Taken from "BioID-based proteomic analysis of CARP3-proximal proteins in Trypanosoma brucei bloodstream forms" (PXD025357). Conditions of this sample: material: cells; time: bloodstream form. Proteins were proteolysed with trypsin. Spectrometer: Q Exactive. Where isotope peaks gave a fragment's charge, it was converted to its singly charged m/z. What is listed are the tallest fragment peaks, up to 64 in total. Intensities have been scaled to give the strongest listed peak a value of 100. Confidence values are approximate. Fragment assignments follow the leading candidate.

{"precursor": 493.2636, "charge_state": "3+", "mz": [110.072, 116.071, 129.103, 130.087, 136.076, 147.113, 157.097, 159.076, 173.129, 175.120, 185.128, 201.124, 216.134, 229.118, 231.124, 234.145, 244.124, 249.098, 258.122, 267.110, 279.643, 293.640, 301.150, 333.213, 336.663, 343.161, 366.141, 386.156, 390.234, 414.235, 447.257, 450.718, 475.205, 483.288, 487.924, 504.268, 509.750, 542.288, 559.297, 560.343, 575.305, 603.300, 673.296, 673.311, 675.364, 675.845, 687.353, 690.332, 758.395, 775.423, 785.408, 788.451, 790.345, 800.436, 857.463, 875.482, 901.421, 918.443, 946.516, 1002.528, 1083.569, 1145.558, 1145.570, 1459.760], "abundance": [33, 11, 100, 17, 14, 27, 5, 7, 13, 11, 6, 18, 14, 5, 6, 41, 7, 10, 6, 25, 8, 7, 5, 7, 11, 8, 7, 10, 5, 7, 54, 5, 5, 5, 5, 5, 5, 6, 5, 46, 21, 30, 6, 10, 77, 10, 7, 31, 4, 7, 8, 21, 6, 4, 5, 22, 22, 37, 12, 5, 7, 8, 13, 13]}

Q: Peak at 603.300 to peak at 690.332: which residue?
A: Observed difference: 87.032. Matching residue: serine (S). Residue mass: 87.032.

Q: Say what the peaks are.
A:
m/z 147.113: y1+
m/z 234.145: y2+
m/z 333.213: y3+
m/z 390.234: y4+
m/z 447.257: y5+
m/z 560.343: y6+
m/z 675.364: y7+
m/z 788.451: y8+
m/z 875.482: y9+
m/z 946.516: y10+
m/z 542.288: y11++
m/z 603.300: b5+
m/z 690.332: b6+
m/z 918.443: b8+
m/z 1145.570: b11+
m/z 129.103: y1-H2O+
m/z 130.087: y1-NH3+
m/z 216.134: y2-H2O+
m/z 258.122: b4-NH3++
m/z 293.640: b5-NH3++
m/z 673.311: b6-NH3+
m/z 336.663: b6-H2O++
m/z 785.408: b7-H2O+
m/z 901.421: b8-NH3+
m/z 450.718: b8-H2O++
m/z 575.305: a5+
m/z 157.097: GV internal
m/z 159.076: AS internal
m/z 173.129: SL-CO internal
m/z 201.124: SL internal
m/z 229.118: LD internal
m/z 249.098: HE-H2O internal
m/z 267.110: HE internal
m/z 301.150: GGVS internal
m/z 343.161: DLGG internal
m/z 475.205: HEHA internal
m/z 110.072: Imm-H

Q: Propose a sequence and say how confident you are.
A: KHEHASLDLGGVSK
Estimated confidence: 0.99

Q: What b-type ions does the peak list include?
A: b5, b6, b8 and b11.

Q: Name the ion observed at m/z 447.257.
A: The ion y5+ accounts for m/z 447.257: the last 5 residues (GGVSK), charge 1+.

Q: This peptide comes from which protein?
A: fumarate reductase (NADH) (Tb05.28F8.460, Q57W38), residues 180 to 193.